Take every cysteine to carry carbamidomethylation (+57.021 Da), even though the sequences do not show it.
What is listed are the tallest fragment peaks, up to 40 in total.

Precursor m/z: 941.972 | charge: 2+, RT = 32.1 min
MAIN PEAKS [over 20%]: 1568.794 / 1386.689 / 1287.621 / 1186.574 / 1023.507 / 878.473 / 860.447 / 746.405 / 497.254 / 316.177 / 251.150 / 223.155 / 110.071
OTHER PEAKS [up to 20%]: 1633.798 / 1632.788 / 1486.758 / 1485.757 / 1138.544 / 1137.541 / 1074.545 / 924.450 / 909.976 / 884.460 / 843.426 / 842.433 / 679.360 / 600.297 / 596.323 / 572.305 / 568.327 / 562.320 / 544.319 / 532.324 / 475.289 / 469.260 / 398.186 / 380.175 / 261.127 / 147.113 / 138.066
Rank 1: HIM[Oxidation]VVTYYNPSSGTGIK
P(correct): 0.99
Calculated monoisotopic mass: 1881.9295 Da; Explained intensity: 81%; Backbone bonds with an ion: 10 of 16; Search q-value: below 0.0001
Peaks accounted for:
* 110.071 = imm. H
* 147.113 = y1
* 223.155 = a2
* 251.150 = b2
* 261.127 = internal IM[Oxidation]
* 380.175 = b3-H2O
* 398.186 = b3
* 469.260 = a4
* 475.289 = y5
* 497.254 = b4
* 532.324 = b5-CH4SO
* 562.320 = y6
* 568.327 = a5
* 596.323 = b5
* 679.360 = b6-H2O
* 746.405 = y8
* 843.426 = y9-NH3
* 909.976 = parent-CH4SO++
* 1023.507 = b8
* 1137.541 = b9
* 1138.544 = b9 isotope
* 1186.574 = y11
* 1287.621 = y12
* 1386.689 = y13
* 1485.757 = y14
* 1486.758 = y14 isotope
* 1568.794 = y15-CH4SO
* 1632.788 = y15
* 1633.798 = y15 isotope

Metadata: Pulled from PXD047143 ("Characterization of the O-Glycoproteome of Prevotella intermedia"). The sample comes from Prevotella intermedia ATCC 25611 = DSM 20706. Sample details: strain: ATCC 25611. Protease: trypsin. Data acquired on Orbitrap Fusion Lumos.